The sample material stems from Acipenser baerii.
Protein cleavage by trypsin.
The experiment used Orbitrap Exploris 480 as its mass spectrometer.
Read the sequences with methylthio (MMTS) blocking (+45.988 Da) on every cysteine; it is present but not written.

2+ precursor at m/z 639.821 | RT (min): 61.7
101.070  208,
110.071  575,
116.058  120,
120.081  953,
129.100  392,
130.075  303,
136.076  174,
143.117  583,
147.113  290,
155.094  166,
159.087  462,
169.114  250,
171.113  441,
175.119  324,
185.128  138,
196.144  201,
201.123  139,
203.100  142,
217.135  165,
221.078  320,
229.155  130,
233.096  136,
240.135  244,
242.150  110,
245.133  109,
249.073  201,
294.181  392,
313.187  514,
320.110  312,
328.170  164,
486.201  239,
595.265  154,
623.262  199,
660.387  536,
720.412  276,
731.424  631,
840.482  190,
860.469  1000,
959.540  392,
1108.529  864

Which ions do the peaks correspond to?
y1 +R = 175.119 | y6 = 660.387 | y7 +A = 731.424 | y8 +E = 860.469 | y9 +V = 959.540 | y10 +C = 1108.529 | b2 +AV = 171.113 | b3 +C = 320.110 | a2 = 143.117

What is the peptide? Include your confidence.
AVCVEAGMIALR
Reliability: 0.99

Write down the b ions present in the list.
b2 and b3.